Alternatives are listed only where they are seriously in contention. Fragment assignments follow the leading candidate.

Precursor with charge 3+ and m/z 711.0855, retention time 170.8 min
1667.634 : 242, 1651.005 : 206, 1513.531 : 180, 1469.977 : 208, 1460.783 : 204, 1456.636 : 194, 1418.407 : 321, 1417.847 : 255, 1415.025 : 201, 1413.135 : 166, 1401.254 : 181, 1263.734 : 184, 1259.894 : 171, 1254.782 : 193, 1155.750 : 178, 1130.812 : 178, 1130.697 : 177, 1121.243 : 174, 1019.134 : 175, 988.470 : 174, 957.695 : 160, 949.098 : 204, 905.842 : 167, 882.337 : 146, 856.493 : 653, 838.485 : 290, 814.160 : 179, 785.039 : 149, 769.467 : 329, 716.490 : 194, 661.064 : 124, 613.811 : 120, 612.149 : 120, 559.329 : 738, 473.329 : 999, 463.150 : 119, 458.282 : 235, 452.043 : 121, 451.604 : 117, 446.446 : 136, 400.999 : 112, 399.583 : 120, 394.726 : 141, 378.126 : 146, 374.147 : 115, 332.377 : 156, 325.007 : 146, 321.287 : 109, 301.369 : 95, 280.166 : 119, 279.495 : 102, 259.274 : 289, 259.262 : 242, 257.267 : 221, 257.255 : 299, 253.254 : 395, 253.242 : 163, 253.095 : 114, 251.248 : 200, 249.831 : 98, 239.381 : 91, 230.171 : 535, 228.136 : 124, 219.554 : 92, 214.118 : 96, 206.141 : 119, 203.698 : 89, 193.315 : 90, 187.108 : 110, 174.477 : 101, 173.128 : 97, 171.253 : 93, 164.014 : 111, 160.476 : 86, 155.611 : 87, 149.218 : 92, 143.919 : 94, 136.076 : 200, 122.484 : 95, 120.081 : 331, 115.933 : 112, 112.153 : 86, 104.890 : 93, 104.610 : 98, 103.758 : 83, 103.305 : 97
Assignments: 473.329 is y2 +PK(tmt) | 458.282 is b2 +(tmt)-EV | 559.329 is b3 +T | 769.467 is b5 +PI | 856.493 is b6 +S | 838.485 is b6-H2O | 120.081 is immonium F | 230.171 is whole tag
Possible identities: {"(tmt)-EVTPISITFDVNIPK(tmt)": "probable"}
Modified residues: a TMT 6/10/11-plex tag on the N-terminus and a TMT 6/10/11-plex tag on K15
Theoretical neutral mass: 2130.2342 Da
Explained intensity: 26%
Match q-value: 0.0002
Protein match: Neural cell adhesion molecule (MGAL_10B029499, A0A8B6EE91)
Order taken from the database: E1-V2, P4-I5, I7-I13, P14-K15

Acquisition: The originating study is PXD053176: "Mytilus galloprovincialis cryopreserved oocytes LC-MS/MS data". In terms of species, the sample is from Mytilus galloprovincialis. Sample details: material: oocytes; multiplexed conditions: seawater control, DMSO 1.5 M, ethylene glycol 1.5 M, each cryoprotectant with flash freezing or monitored slow freezing; fraction: 6. Digest: trypsin. Instrument = LTQ Orbitrap Elite.